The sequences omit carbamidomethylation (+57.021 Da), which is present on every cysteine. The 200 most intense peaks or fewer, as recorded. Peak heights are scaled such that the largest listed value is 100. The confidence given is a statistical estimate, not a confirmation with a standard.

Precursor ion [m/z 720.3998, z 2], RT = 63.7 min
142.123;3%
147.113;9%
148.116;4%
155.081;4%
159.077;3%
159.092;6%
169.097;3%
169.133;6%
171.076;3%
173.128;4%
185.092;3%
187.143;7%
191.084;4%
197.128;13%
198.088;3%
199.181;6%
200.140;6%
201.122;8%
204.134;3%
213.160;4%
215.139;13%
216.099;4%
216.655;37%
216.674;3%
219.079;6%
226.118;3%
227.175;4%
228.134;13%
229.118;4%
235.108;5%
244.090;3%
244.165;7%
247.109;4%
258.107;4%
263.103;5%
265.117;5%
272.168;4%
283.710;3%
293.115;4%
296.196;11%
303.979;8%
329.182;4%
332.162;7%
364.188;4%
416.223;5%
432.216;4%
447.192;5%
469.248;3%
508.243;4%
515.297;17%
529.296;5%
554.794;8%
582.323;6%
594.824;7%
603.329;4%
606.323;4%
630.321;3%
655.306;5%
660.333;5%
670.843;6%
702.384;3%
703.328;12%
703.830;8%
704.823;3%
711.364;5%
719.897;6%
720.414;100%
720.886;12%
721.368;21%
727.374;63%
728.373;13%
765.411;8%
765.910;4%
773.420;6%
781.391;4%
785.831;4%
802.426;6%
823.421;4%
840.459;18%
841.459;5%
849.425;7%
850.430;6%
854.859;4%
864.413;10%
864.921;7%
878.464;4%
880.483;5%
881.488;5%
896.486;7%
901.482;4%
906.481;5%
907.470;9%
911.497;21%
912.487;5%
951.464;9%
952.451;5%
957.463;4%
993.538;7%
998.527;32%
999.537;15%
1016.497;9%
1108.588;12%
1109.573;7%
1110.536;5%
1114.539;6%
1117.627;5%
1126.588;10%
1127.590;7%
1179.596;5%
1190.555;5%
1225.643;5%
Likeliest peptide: ITVQSALPDVGSPR
Probability: 0.99
Modified residues: none
Formula: C62H106N18O21
Cleavages seen: 10 of 13
Matched peaks: 187.143 (a2), 197.128 (b2-18), 215.139 (b2), 272.168 (y2), 296.196 (b3-18), 329.182 (internal TVQ), 364.188 (y7^2+), 416.223 (y4), 515.297 (y5), 529.296 (b5), 554.794 (y11-18^2+), 582.323 (b6-18), 630.321 (y6), 727.374 (y7), 728.373 (y7 13C), 823.421 (y8-17), 840.459 (y8), 841.459 (y8 13C), 911.497 (y9), 998.527 (y10), 999.537 (y10 13C), 1108.588 (y11-18), 1126.588 (y11), 1127.590 (y11 13C), 1225.643 (y12)

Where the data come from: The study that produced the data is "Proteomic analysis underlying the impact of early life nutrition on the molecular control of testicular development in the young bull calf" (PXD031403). The sample originates from Bos taurus. Experimental condition: material: testes parenchyma. Proteolytic enzyme: trypsin. MS2 spectra: HCD, acquired on Q Exactive.